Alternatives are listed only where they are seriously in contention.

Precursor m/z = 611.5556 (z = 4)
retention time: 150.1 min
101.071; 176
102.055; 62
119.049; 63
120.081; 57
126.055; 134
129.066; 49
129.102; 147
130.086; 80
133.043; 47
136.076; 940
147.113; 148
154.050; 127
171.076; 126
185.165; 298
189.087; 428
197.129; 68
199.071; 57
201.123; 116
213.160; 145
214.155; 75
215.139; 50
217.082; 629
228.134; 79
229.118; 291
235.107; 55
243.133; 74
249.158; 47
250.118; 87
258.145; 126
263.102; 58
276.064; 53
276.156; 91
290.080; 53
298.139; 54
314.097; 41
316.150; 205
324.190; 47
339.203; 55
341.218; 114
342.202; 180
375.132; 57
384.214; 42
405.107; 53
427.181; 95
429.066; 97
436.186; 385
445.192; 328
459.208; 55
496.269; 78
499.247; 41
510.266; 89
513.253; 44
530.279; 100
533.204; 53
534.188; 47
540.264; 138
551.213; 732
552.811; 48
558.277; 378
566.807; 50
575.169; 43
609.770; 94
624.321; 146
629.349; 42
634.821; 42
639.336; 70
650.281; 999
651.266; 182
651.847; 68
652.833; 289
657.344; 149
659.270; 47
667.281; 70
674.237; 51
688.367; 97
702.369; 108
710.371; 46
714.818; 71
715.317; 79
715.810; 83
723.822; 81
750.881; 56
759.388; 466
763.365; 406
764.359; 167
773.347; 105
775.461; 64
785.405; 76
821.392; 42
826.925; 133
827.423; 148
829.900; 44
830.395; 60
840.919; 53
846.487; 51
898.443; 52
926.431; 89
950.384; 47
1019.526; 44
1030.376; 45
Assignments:
| m/z | ion |
|---|---|
| 147.113 | y1 +K |
| 276.156 | y2 +E |
| 436.186 | y3 +C(+57.02) |
| 551.213 | y4 +D |
| 650.281 | y5 +V |
| 763.365 | y6 +L |
| 926.431 | y7 +Y |
| 829.900 | y14 2+ |
| 217.082 | b2 +SE |
| 316.150 | b3 +V |
| 445.192 | b4 +E |
| 558.277 | b5 +L |
| 657.344 | b6 +V |
| 785.405 | b7 +Q |
| 129.102 | y1-H2O |
| 130.086 | y1-NH3 |
| 258.145 | y2-H2O |
| 533.204 | y4-H2O |
| 534.188 | y4-NH3 |
| 715.317 | y12-NH3 2+ |
| 764.359 | y13-H2O 2+ |
| 821.392 | y14-NH3 2+ |
| 199.071 | b2-H2O |
| 298.139 | b3-H2O |
| 427.181 | b4-H2O |
| 540.264 | b5-H2O |
| 639.336 | b6-H2O |
| 189.087 | a2 |
| 530.279 | a5 |
| 629.349 | a6 |
| 185.165 | internal LV-CO |
| 201.123 | internal EV-CO |
| 213.160 | internal LV |
| 215.139 | internal EL-CO |
| 228.134 | internal VQ |
| 229.118 | internal EV |
| 243.133 | internal EL |
| 276.064 | internal DC(+57.02) |
| 290.080 | internal C(+57.02)E |
| 324.190 | internal VEL-H2O |
| 341.218 | internal LVQ |
| 342.202 | internal VEL |
| 375.132 | internal VDC(+57.02) |
| 405.107 | internal DC(+57.02)E |
| 101.071 | immonium Q |
| 102.055 | immonium E |
| 133.043 | immonium C(cam) |
| 136.076 | immonium Y |
| 830.395 | y14 2+ isotope |
Best hit: SEVELVQIVIDGVNYLVDC(+57.02)EK with a sodium ion in place of a proton (+21.982 Da); the site is not settled, 0.90
Source protein: Creatine kinase S-type, mitochondrial (Ckmt2, Q6P8J7); Taxon: Mus musculus; Observed mass: 2442.193 Da

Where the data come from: In terms of species, the sample is from Mus musculus. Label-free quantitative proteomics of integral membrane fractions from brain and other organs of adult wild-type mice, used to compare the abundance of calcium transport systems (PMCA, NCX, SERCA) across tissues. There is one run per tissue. The sample: genotype: wild type; material: heart; extract: integral membrane fraction (carbonate-extracted); time: adult. Digestion protease: trypsin.